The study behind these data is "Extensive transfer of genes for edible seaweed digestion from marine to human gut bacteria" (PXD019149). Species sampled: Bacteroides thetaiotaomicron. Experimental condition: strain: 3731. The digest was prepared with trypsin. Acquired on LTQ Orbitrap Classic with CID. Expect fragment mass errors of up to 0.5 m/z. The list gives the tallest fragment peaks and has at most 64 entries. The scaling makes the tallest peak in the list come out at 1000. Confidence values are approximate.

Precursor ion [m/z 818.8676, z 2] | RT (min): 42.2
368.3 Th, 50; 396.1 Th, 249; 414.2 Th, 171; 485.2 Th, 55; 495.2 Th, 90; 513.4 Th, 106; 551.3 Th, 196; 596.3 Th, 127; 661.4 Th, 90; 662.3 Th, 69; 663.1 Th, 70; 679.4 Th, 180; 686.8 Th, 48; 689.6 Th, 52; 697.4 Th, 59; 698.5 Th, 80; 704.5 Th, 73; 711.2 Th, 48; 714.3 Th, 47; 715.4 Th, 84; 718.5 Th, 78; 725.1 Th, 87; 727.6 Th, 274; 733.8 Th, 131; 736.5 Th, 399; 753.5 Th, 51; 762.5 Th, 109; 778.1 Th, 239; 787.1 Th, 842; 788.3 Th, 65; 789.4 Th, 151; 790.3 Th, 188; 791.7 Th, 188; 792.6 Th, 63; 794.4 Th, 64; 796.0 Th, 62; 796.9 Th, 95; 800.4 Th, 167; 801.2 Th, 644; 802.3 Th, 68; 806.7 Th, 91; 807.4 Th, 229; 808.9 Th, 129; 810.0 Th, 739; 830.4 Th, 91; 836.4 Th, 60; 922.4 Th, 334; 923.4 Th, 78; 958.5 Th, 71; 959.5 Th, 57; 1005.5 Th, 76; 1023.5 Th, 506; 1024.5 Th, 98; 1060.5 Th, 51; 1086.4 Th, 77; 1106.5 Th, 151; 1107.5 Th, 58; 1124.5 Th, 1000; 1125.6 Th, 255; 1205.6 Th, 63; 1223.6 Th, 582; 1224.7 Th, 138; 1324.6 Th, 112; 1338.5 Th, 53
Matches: {"IGAGDVTTDQQHTM[+15.9949]F": "98%"}
Modifications: oxidation on M14 | Chemical formula: C68H105N19O26S | Calculated monoisotopic mass: 1635.7199 Da | Precursor mass error: +0.5 ppm | Source protein: Porin family protein (DW011_12395, A0A0P0FET4) | Taxon: Bacteroides thetaiotaomicron | Order not shown by the fragments: A3-G4, H12-T13
What each peak is: {"396.1": "y3-H2O or b5-H2O", "414.2": "y3 or b5", "485.2": "a6", "495.2": "b6-H2O", "513.4": "b6", "551.3": "y4", "596.3": "b7-H2O", "679.4": "y5", "697.4": "b8-H2O", "715.4": "b8", "733.8": "y13^2", "736.5": "b14^2", "762.5": "y14^2", "789.4": "y6-H2O", "790.3": "y6-NH3", "807.4": "y6", "810.0": "precursor-H2O^2", "830.4": "b9", "922.4": "y7", "923.4": "y7 M+1", "958.5": "b10", "1005.5": "y8-H2O", "1023.5": "y8", "1024.5": "y8 M+1", "1086.4": "b11", "1106.5": "y9-H2O", "1124.5": "y9", "1125.6": "y9 M+1", "1223.6": "y10", "1224.7": "y10 M+1", "1324.6": "b13", "1338.5": "y11"}